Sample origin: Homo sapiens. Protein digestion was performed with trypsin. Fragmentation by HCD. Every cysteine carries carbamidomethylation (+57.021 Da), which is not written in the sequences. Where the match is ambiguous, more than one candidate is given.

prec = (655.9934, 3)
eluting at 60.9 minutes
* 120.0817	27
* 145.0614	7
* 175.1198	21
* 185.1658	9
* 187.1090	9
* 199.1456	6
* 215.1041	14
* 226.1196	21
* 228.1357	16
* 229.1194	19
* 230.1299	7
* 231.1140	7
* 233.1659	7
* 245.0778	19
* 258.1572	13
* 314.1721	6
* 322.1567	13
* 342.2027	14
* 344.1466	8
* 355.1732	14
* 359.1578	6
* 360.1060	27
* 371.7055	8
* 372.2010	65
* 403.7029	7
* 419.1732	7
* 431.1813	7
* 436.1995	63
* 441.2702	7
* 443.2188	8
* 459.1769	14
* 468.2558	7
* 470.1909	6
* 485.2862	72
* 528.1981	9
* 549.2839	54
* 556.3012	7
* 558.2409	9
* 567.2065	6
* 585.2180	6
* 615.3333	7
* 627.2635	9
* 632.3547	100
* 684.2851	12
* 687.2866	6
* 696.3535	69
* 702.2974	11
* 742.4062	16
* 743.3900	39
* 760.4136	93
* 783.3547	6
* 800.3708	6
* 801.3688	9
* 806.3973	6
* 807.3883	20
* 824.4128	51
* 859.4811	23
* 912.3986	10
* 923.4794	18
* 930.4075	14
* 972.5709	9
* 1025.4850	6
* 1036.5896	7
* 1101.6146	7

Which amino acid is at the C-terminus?
Arginine (R)

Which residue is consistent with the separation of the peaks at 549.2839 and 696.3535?
The gap comes to 147.0696. The residue that fits is phenylalanine (F), residue mass 147.0684.

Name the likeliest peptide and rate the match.
1. GSVDEDVVELVQFLNM(+15.99)R (0.99)

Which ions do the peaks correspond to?
- 120.0817: immonium F
- 145.0614: b_2
- 175.1198: y_1
- 226.1196: b_3-H2O
- 258.1572: y_2-CH4SO
- 314.1721: internal DVV
- 322.1567: y_2
- 342.2027: internal VEL
- 344.1466: internal VDE
- 359.1578: b_4
- 360.1060: internal DED
- 372.2010: y_3-CH4SO
- 419.1732: y_3-NH3
- 431.1813: internal SVDE
- 436.1995: y_3
- 441.2702: internal VVEL
- 443.2188: internal EDVV
- 459.1769: internal VDED
- 470.1909: b_5-H2O
- 485.2862: y_4-CH4SO
- 549.2839: y_4
- 585.2180: b_6-H2O
- 632.3547: y_5-CH4SO
- 684.2851: b_7-H2O
- 696.3535: y_5
- 702.2974: b_7
- 760.4136: y_6-CH4SO
- 783.3547: b_8-H2O
- 801.3688: b_8
- 807.3883: y_6-NH3
- 824.4128: y_6
- 859.4811: y_7-CH4SO
- 912.3986: b_9-H2O
- 923.4794: y_7
- 930.4075: b_9
- 972.5709: y_8-CH4SO
- 1025.4850: b_10-H2O
- 1101.6146: y_9-CH4SO

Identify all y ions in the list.
y1, y2, y3, y4, y5, y6 and y7.

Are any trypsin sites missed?
Missed sites: 0.

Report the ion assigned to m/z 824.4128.
For m/z 824.4128, the assignment is y_6: the last 6 residues (QFLNMR), charge 1+.

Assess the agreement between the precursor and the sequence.
That is an error of +3.6 ppm, since the calculated m/z is 655.9911.